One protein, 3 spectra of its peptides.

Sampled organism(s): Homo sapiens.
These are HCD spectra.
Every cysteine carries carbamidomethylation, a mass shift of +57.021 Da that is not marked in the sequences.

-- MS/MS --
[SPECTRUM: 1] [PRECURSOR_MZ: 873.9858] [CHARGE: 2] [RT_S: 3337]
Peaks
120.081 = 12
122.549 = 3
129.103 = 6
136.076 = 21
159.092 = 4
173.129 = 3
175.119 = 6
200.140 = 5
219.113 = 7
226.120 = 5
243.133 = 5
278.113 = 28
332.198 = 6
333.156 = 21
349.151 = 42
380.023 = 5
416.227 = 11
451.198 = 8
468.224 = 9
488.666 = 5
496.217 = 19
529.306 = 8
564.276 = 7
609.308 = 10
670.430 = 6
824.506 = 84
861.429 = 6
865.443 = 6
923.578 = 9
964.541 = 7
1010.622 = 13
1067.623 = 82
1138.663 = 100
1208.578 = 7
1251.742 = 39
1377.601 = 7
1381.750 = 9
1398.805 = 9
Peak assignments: 175.119 (y1), 416.227 (y4), 529.306 (y5), 824.506 (y8), 923.578 (y9), 1067.623 (y11), 1138.663 (y12), 1251.742 (y13), 1398.805 (y14), 278.113 (b2), 349.151 (b3), 496.217 (b4), 609.308 (b5), 468.224 (a4), 219.113 (int AF), 332.198 (int AFL), 333.156 (int NAF), 120.081 (F immonium), 136.076 (Y immonium)
Proposed peptide: YNAFLAGSVPVVLGPSR, high

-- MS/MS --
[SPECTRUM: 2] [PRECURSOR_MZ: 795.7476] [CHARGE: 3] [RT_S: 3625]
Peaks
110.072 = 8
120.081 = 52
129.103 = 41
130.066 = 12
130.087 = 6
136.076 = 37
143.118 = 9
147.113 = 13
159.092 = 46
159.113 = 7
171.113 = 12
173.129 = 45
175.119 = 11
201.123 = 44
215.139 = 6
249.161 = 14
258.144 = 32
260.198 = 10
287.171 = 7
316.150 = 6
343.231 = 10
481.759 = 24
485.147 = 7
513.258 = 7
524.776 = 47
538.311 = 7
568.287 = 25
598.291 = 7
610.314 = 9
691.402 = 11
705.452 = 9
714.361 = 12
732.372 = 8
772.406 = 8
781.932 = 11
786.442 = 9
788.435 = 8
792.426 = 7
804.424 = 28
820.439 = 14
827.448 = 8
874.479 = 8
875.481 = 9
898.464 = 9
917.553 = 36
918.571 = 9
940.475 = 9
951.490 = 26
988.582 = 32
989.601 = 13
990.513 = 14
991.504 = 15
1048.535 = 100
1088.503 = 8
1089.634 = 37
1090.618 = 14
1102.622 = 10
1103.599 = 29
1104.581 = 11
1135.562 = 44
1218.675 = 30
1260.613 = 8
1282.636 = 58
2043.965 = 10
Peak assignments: 147.113 (y1), 260.198 (y2), 691.402 (y7), 820.439 (y8), 951.490 (y9), 1048.535 (y10), 524.776 (y10^2), 1135.562 (y11), 568.287 (y11^2), 1282.636 (y12), 804.424 (b7), 990.513 (b8), 1103.599 (b9), 129.103 (y1-H2O), 130.087 (y1-NH3), 215.139 (y4-NH3^2), 249.161 (a2), 120.081 (F immonium), 136.076 (Y immonium), 159.092 (W immonium)
Proposed peptide: YIKPTNSWIFSPMESASSVLK, high

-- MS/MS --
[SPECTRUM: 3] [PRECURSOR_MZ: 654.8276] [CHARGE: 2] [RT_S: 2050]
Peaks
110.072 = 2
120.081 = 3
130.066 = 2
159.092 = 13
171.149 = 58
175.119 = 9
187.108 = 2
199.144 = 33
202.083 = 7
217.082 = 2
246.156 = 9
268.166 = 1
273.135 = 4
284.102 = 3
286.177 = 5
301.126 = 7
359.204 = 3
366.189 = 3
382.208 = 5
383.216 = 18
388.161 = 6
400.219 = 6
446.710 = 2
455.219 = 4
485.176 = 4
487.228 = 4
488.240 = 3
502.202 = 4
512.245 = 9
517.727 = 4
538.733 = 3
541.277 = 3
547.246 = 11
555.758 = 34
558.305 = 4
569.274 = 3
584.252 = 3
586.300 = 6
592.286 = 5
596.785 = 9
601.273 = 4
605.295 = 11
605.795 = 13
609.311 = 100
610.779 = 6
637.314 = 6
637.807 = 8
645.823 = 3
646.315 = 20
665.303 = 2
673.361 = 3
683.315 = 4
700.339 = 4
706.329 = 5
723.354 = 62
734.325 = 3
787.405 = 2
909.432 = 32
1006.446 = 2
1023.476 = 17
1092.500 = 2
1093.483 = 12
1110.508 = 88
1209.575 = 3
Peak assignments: 175.119 (y1), 246.156 (y2), 383.216 (y3), 609.311 (y5), 723.354 (y6), 909.432 (y7), 455.219 (y7^2), 1023.476 (y8), 512.245 (y8^2), 1110.508 (y9), 555.758 (y9^2), 1209.575 (y10), 605.295 (y10^2), 199.144 (b2), 286.177 (b3), 400.219 (b4), 586.300 (b5), 700.339 (b6), 366.189 (y3-NH3), 592.286 (y5-NH3), 706.329 (y6-NH3), 446.710 (y7-NH3^2), 1006.446 (y8-NH3), 1092.500 (y9-H2O), 1093.483 (y9-NH3), 547.246 (y9-NH3^2), 596.785 (y10-NH3^2), 268.166 (b3-H2O), 382.208 (b4-H2O), 569.274 (b5-NH3), 683.315 (b6-NH3), 171.149 (a2), 558.305 (a5), 645.823 (precursor-H2O^2), 646.315 (precursor-NH3^2), 187.108 (int VS), 202.083 (int SN), 388.161 (int SNW), 487.228 (int VSNW), 502.202 (int SNWN), 110.072 (H immonium), 159.092 (W immonium), 605.795 (y10^2 isotope)
Proposed peptide: VVSNWNPEHAR, high

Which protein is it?
4-galactosyl-N-acetylglucosaminide 3-alpha-L-fucosyltransferase 9 (FUT9, Q9Y231).

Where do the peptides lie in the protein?
YIKPTNSWIFSPMESASSVLK (29-49), VVSNWNPEHAR (192-202), YNAFLAGSVPVVLGPSR (258-274).

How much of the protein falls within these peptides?
The peptides cover 49 of the 359 residues, i.e. 14%.